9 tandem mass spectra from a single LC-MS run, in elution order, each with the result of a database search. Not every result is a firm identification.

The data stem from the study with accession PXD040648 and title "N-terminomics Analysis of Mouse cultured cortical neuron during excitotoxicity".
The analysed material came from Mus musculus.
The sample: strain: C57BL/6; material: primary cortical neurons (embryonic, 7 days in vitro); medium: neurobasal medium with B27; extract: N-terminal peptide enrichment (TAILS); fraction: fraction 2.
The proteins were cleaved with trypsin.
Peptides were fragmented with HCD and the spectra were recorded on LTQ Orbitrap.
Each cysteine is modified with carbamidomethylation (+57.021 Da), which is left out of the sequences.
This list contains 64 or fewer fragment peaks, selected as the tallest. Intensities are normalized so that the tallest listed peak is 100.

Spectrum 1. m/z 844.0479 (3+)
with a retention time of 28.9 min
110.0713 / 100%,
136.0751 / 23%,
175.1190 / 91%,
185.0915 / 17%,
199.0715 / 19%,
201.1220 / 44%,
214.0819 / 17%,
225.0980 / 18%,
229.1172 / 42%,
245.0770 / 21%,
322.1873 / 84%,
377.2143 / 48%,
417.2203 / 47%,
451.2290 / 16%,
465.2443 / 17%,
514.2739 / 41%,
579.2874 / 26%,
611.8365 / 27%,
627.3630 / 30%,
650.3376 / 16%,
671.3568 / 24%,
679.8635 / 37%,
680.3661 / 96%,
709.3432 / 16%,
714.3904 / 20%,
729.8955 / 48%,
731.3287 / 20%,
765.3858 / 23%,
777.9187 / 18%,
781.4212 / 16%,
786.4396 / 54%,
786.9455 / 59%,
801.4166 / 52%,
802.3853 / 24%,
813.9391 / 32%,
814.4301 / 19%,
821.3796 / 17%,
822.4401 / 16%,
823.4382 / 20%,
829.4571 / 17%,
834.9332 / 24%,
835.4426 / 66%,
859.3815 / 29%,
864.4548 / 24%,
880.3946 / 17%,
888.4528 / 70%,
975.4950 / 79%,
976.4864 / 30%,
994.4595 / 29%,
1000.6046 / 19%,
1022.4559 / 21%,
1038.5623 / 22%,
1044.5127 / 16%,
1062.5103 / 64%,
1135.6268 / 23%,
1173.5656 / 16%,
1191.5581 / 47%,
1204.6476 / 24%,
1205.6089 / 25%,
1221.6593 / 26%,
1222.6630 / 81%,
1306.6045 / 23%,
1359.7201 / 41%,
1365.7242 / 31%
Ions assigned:
mz,ion
175.1190,y1 +R
377.2143,y3 +TT
514.2739,y4 +H
627.3630,y5 +L
714.3904,y6 +S
801.4166,y7 +S
888.4528,y8 +S
975.4950,y9 +S
1062.5103,y10 +S
1191.5581,y11 +E
1306.6045,y12 +D
731.3287,b9
859.3815,b11 +AG
1022.4559,b12 +Y
1044.5127,y10-H2O
1173.5656,y11-H2O
994.4595,a12
110.0713,H immonium
136.0751,Y immonium
Candidate sequences:
- GGSGGGSDK[Dimethyl]AGYTTDESSSSSLHTTR (confidence 75%)

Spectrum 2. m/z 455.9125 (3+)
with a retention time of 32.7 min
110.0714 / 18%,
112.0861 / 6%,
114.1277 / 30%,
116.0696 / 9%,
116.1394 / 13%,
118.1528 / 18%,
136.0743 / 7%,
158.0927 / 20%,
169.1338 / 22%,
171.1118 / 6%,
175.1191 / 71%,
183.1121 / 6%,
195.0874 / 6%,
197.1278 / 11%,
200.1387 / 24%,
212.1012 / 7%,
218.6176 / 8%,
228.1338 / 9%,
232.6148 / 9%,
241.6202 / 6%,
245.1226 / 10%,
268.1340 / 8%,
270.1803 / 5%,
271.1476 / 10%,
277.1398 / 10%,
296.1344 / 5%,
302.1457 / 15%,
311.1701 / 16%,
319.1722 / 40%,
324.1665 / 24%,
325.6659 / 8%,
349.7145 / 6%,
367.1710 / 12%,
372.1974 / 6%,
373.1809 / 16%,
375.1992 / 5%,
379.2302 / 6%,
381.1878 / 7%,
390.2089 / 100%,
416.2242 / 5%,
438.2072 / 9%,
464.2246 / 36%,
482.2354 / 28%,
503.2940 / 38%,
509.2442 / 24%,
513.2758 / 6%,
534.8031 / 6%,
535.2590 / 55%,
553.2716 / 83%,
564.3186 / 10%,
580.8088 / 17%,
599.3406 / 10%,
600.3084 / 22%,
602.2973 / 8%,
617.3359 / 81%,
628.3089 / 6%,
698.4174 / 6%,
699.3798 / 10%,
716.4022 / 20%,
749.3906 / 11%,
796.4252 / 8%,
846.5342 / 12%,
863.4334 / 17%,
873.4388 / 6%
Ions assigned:
mz,ion
175.1191,y1 +R
319.1722,y3 +GS
390.2089,y4 +A
503.2940,y5 +I
617.3359,y6 +N
716.4022,y7 +V
116.0696,b1 +[Dimethyl]-S
324.1665,b3 +AH
381.1878,b4 +G
482.2354,b5 +T
241.6202,b5 2+
553.2716,b6 +A
277.1398,b6 2+
325.6659,b7 2+ +P
749.3906,b8 +V
375.1992,b8 2+
863.4334,b9 +N
158.0927,y1-NH3
245.1226,y2-NH3
302.1457,y3-NH3
372.1974,y4-H2O
373.1809,y4-NH3
600.3084,y6-NH3
699.3798,y7-NH3
796.4252,y8-NH3
513.2758,y11-NH3 2+
464.2246,b5-H2O
232.6148,b5-H2O 2+
535.2590,b6-H2O
268.1340,b6-H2O 2+
169.1338,internal PV-CO
195.0874,internal HG
197.1278,internal PV
200.1387,internal NI-CO
228.1338,internal NI
296.1344,internal HGT
311.1701,internal PVN
367.1710,internal AHGT
110.0714,H immonium
112.0861,R-NH3 immonium
Candidate sequences:
- [Dimethyl]-SAHGTAPVNIAGSR (confidence 90%)
Monoisotopic mass: 1364.7161 Da; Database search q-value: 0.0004

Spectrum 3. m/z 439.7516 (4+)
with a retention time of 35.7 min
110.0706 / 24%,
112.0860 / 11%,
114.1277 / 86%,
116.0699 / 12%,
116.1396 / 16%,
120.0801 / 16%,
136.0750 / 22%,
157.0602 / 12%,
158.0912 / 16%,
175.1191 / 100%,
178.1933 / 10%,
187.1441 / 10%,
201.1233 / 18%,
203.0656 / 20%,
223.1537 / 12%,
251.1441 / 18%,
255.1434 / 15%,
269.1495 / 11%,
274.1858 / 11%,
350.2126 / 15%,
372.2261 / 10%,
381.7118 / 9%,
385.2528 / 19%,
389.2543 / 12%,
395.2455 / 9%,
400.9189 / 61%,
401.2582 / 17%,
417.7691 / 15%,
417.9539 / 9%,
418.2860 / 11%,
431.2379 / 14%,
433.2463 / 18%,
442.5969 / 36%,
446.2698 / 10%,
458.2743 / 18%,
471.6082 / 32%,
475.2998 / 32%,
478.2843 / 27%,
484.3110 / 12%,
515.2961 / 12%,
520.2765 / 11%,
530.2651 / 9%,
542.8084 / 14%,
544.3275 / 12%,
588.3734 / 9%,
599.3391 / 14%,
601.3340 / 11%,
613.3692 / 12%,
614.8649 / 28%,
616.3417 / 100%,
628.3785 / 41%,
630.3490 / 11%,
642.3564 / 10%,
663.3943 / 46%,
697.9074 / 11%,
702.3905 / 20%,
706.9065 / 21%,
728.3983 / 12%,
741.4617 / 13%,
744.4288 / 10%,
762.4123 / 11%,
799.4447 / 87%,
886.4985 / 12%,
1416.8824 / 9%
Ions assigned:
mz,ion
175.1191,y1 +R
385.2528,y3 +LP
601.3340,y5 +SE
886.4985,y7 +K[Dimethyl]E
614.8649,y10 2+ +SVK[Dimethyl]
663.3943,y11 2+ +P
442.5969,y11 3+
706.9065,y12 2+ +S
471.6082,y12 3+
158.0912,y1-NH3
255.1434,y2-NH3
697.9074,y12-H2O 2+
114.1277,a1
112.0860,R-NH3 immonium
Candidate sequences:
- [Dimethyl]-LSDSPSVK[Dimethyl]K[Dimethyl]ESELPR (confidence 90%)
Monoisotopic mass: 1754.9778 Da; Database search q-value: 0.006

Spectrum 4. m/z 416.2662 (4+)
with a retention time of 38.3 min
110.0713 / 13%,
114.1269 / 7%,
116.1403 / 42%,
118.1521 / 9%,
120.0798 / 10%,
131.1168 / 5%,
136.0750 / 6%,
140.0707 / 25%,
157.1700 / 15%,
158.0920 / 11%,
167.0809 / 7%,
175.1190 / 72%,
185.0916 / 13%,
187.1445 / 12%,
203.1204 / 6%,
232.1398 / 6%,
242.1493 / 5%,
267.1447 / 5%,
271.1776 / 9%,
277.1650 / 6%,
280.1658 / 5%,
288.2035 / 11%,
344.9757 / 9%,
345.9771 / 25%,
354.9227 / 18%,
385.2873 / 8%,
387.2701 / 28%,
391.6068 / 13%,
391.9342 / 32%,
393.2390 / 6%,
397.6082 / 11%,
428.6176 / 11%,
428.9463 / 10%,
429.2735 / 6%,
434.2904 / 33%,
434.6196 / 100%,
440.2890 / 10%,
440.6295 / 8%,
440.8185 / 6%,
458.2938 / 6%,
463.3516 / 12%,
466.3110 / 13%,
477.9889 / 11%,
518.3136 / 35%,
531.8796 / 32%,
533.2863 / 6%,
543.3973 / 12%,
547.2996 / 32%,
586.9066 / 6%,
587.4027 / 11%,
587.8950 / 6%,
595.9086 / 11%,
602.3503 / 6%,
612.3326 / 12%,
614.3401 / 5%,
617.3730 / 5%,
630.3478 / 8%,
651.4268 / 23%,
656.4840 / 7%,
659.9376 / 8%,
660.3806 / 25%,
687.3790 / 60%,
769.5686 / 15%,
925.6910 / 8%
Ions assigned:
mz,ion
175.1190,y1 +R
288.2035,y2 +I
387.2701,y3 +V
543.3973,y4 +K[Dimethyl]
656.4840,y5 +L
769.5686,y6 +L
385.2873,y6 2+
925.6910,y7 +K[Dimethyl]
463.3516,y7 2+
531.8796,y8 2+ +H
354.9227,y8 3+
595.9086,y9 2+ +Q
397.6082,y9 3+
659.9376,y10 2+ +Q
477.9889,y11 3+ +L
158.0920,y1-NH3
271.1776,y2-NH3
651.4268,y10-NH3 2+
110.0713,H immonium
Candidate sequences:
- ETLQQHK[Dimethyl]LLK[Dimethyl]VIR (confidence 90%)
Monoisotopic mass: 1661.0352 Da; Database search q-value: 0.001

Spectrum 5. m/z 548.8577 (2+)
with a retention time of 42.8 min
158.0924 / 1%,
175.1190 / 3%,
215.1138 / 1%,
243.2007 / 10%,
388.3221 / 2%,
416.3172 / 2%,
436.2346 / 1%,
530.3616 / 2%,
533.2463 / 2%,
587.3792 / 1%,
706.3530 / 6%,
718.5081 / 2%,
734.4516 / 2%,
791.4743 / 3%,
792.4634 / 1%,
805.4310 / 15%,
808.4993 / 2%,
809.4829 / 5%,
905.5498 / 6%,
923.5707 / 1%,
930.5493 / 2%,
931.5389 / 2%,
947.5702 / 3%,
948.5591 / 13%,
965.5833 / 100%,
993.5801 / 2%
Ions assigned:
mz,ion
175.1190,y1 +R
436.2346,y4 +GFG
805.4310,y8
965.5833,y9 +K[Dimethyl:2H(4)]
718.5081,b7
158.0924,y1-NH3
215.1138,y2-NH3
533.2463,y5-NH3
948.5591,y9-NH3
416.3172,internal K[Dimethyl:2H(4)]VGV
Candidate sequences:
- [Dimethyl:2H(4)]-VK[Dimethyl:2H(4)]VGVNGFGR (confidence 90%)
Monoisotopic mass: 1095.7004 Da; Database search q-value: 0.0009

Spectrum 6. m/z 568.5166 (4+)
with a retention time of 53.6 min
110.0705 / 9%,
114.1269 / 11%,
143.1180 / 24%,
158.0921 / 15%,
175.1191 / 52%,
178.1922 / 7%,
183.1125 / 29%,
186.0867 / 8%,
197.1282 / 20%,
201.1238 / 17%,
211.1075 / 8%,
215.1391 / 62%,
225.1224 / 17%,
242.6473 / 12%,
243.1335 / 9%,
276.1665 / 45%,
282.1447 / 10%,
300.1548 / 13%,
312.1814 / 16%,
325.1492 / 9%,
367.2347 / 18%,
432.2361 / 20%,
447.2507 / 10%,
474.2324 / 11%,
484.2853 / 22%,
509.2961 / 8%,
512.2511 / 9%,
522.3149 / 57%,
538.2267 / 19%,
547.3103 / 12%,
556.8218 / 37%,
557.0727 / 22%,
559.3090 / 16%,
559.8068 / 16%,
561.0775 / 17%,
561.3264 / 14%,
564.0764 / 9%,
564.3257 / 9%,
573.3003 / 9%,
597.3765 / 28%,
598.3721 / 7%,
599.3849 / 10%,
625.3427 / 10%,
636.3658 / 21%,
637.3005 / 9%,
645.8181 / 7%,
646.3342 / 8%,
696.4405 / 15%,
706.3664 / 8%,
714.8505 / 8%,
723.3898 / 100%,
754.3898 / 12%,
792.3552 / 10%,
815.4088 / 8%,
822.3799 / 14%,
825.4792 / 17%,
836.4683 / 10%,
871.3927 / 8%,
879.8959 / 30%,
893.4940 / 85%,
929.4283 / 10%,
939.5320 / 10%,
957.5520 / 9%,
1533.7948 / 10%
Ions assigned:
mz,ion
175.1191,y1 +R
432.2361,y3 +AW
792.3552,y6 +MND
645.8181,y10 2+
822.3799,y13 2+ +SEH
879.8959,y14 2+ +D
929.4283,y15 2+ +V
158.0921,y1-NH3
637.3005,y10-NH3 2+
871.3927,y14-NH3 2+
211.1075,b2-H2O
325.1492,b3-H2O
201.1238,a2
110.0705,H immonium
Candidate sequences:
- EVNAVDSEHEK[Dimethyl]NVMNDAWR (confidence 35%)

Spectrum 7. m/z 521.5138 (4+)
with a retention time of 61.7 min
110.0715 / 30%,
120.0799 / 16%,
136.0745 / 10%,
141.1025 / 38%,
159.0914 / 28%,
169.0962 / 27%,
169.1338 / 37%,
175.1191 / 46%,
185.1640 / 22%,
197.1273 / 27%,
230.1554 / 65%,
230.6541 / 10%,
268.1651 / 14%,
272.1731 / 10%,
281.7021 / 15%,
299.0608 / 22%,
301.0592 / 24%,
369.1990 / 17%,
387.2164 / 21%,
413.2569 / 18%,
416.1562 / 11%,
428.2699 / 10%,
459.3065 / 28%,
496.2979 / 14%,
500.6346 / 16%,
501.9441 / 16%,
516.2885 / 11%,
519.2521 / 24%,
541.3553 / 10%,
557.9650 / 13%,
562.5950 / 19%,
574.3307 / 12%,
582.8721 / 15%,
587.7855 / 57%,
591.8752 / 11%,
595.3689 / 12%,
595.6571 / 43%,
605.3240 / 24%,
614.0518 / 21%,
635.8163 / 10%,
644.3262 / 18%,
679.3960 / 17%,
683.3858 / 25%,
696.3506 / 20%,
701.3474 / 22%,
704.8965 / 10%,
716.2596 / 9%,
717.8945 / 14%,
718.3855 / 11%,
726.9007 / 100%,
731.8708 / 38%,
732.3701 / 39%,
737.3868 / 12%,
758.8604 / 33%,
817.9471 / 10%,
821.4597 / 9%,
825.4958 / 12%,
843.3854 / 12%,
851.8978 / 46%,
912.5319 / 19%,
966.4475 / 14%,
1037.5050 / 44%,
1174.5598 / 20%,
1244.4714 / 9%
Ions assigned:
mz,ion
175.1191,y1 +R
459.3065,y3 +QK[Dimethyl]
230.1554,y3 2+
574.3307,y4 +D
737.3868,y5 +Y
369.1990,y5 2+
966.4475,y7 +ND
1037.5050,y8 +A
519.2521,y8 2+
1174.5598,y9 +H
587.7855,y9 2+
644.3262,y10 2+ +I
701.3474,y11 2+ +N
758.8604,y12 2+ +D
851.8978,y13 2+ +W
169.0962,b2 +AP
268.1651,b3 +V
635.8163,y10-NH3 2+
843.3854,y13-NH3 2+
141.1025,a2
169.1338,internal PV-CO
197.1273,internal PV
416.1562,internal WDN
110.0715,H immonium
136.0745,Y immonium
159.0914,W immonium
Candidate sequences:
- APVIWDNIHANDYDQK[Dimethyl]R (confidence 85%)
Monoisotopic mass: 2082.0283 Da; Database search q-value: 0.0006

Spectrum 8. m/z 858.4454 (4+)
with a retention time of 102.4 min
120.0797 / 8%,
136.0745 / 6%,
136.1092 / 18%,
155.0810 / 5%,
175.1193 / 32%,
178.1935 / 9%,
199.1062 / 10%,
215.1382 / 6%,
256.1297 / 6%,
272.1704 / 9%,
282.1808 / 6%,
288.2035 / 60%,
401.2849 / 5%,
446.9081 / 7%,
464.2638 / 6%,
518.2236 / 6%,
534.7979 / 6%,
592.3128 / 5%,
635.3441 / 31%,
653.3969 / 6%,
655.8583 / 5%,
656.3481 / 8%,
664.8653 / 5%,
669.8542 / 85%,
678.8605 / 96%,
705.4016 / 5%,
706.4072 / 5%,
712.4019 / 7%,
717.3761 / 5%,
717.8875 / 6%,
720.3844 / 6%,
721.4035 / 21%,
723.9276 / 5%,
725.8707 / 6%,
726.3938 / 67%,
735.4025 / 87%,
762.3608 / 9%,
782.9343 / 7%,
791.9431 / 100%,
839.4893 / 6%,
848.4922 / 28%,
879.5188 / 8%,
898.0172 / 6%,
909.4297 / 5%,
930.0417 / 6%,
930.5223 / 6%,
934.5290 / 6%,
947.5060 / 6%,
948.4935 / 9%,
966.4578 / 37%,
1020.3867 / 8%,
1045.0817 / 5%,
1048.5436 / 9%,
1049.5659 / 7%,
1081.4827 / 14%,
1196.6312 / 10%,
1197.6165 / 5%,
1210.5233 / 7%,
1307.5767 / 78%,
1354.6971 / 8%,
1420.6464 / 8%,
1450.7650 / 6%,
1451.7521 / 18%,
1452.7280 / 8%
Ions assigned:
mz,ion
175.1193,y1 +R
288.2035,y2 +I
762.3608,y6
909.4297,y7 +F
966.4578,y8 +G
1081.4827,y9 +D
1210.5233,y10 +E
1307.5767,y11 +P
1420.6464,y12 +L
653.3969,b5
635.3441,b11 2+
678.8605,b12 2+ +S
735.4025,b13 2+ +I
791.9431,b14 2+ +L
848.4922,b15 2+ +L
898.0172,b16 2+ +V
669.8542,b12-H2O 2+
726.3938,b13-H2O 2+
782.9343,b14-H2O 2+
839.4893,b15-H2O 2+
120.0797,F immonium
Candidate sequences:
- [Dimethyl]-KPQK[Dimethyl]DQSLSSNSILLVSELPEDGFTEEDIR (confidence 65%)
- K[Dimethyl]PQK[Dimethyl]DQSLSSNSILLVSELPEDGFTEEDIR (confidence 25%)

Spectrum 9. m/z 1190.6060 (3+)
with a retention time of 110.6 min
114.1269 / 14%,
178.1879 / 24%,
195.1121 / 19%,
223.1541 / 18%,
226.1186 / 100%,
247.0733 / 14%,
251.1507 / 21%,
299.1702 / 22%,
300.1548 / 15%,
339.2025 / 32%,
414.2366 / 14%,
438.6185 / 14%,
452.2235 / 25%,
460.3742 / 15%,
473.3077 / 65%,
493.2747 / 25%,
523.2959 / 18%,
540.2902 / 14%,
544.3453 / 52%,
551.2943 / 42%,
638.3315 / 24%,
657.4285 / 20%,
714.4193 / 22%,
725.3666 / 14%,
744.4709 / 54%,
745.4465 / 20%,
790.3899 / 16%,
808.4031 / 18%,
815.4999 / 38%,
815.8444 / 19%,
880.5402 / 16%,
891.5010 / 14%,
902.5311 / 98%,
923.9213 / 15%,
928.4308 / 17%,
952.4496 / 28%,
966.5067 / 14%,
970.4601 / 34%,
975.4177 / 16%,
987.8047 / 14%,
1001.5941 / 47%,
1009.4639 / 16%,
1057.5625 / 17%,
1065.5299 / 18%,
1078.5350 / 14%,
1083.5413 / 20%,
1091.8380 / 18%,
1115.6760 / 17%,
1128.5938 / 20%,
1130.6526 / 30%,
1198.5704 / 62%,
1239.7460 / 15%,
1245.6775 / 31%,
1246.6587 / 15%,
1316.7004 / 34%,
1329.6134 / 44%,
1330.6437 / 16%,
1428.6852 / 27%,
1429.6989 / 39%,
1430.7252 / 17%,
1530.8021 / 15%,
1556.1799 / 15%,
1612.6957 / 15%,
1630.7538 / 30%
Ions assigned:
mz,ion
473.3077,y4
544.3453,y5 +A
657.4285,y6 +L
744.4709,y7 +S
815.4999,y8 +A
902.5311,y9 +S
1001.5941,y10 +V
1130.6526,y11 +E
1245.6775,y12 +D
1316.7004,y13 +A
251.1507,b2 +HL
452.2235,b4 +SN
551.2943,b5 +V
638.3315,b6 +S
725.3666,b7 +S
970.4601,b10 +TGS
1083.5413,b11 +I
1198.5704,b12 +D
1329.6134,b13 +M
1428.6852,b14 +V
1630.7538,b16 +DS
928.4308,b18 2+ +PQ
299.1702,y3-H2O
300.1548,y3-NH3
808.4031,b8-H2O
952.4496,b10-H2O
1065.5299,b11-H2O
223.1541,a2
523.2959,a5
226.1186,internal PQ
247.0733,internal DM
339.2025,internal PQL
414.2366,internal LSNV
1429.6989,b14 13C
Candidate sequences:
- HLSNVSSTGSIDMVDSPQLATLADEVSASLAK[Dimethyl]QGL (confidence 90%)
Monoisotopic mass: 3568.7931 Da; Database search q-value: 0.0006